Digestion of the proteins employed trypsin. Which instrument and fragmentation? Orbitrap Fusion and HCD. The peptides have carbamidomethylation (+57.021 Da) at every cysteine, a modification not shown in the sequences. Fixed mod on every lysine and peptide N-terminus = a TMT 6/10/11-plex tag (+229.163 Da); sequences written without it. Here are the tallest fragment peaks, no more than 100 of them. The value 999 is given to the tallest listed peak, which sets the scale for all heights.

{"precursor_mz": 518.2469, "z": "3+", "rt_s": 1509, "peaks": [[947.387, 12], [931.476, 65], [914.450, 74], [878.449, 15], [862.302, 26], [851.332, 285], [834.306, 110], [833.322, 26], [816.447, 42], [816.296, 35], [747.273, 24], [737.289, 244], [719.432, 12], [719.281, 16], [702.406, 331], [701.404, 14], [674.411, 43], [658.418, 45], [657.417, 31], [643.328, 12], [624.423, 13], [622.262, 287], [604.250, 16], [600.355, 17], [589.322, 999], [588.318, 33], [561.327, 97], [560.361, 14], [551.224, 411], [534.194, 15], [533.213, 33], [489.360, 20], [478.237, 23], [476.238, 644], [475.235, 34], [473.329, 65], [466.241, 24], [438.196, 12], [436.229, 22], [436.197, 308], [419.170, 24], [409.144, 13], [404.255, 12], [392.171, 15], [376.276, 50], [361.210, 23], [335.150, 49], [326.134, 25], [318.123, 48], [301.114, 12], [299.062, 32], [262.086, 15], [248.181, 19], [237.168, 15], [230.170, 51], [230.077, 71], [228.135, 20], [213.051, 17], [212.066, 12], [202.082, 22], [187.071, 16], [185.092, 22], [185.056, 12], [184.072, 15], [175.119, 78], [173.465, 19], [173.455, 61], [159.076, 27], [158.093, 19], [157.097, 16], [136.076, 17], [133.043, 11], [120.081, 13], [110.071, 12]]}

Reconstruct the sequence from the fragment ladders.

Neutral mass 1551.719 Da (precursor m/z 518.2469, 3+).

The y ions, taken from the C-terminus, build up from water plus a proton (19.018):
y1 175.119: +156.101 = R
y2 335.150: +160.031 = C(+57.02)
y3 436.197: +101.047 = T
y4 551.224: +115.027 = D
y5 622.262: +71.038 = A
y6 737.289: +115.027 = D
y7 851.332: +114.043 = N
MH+ - last y ion: 701.39 = a gap that this step does not resolve

The b ladder begins at 1.007 (a proton) and is read from the N-terminus:
b1 361.210: +360.203 = M with the terminal +229.16
b2 476.238: +115.028 = D
b3 589.322: +113.084 = L/I
b4 702.406: +113.084 = L/I
b5 816.447: +114.041 = N
b6 931.476: +115.029 = D

MDLLNDADTCR is the matched peptide, and its calculated mass is 1551.722 Da. Caveat: nothing in these steps tells L from I.

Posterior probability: 0.99
Assignments:
  133.043 C(cam) immonium
  158.093 y1-17
  159.076 int. DA-28
  175.119 y1
  187.071 int. DA
  202.082 int. ND-28
  228.135 int. LN
  230.077 int. ND
  230.170 cleaved tag
  262.086 int. TC
  301.114 int. NDA
  318.123 y2-17
  335.150 y2
  361.210 b1
  419.170 y3-17
  436.197 y3
  476.238 b2
  533.213 y4-18
  534.194 y4-17
  551.224 y4
  561.327 a3
  589.322 b3
  604.250 y5-18
  622.262 y5
  674.411 a4
  702.406 b4
  719.281 y6-18
  737.289 y6
  816.447 b5
  833.322 y7-18
  834.306 y7-17
  851.332 y7
  914.450 b6-17
  931.476 b6
  947.387 y8-17